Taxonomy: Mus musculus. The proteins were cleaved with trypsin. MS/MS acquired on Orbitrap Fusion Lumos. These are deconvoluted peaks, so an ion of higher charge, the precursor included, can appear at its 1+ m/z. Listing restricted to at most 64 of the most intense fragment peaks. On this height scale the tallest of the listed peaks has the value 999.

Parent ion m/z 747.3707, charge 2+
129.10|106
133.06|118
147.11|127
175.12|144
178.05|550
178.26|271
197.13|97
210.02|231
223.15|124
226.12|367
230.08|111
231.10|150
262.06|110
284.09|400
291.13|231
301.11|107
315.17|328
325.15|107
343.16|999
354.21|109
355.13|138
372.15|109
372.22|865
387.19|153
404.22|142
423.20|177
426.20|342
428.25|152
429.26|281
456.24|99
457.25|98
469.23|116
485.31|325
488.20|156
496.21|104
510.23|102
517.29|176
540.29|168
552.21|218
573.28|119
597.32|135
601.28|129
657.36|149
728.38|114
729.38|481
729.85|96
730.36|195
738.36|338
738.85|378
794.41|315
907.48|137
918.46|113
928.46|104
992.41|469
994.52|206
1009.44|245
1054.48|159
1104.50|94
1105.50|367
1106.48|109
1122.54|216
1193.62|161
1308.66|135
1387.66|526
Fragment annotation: y1+ +K 147.11 | y3+ +PQ 372.22 | y4+ +I 485.31 | y6+ +GD 657.36 | y7+ +H 794.41 | y9+ +SL 994.52 | y11+ +AQ 1193.62 | y11++ 597.32 | y12+ +D 1308.66 | b2+ +(+57.02)-QD 301.11 | b3+ +A 372.15 | b9+ 1009.44 | b10+ +I 1122.54 | y1-H2O+ 129.10 | y3-H2O+ 354.21 | b2-NH3+ 284.09 | b3-NH3+ 355.13 | b9-NH3+ 992.41 | b9-H2O++ 496.21 | b10-H2O+ 1104.50 | b10-NH3+ 1105.50 | b11-H2O++ 601.28 | p-H2O++ 738.36 | p-NH3++ 738.85 | internal LHGD 423.20
Peptide: (+57.02)-QDAQSLHGDIPQK 0.50; QD(+57.02)AQSLHGDIPQK 0.15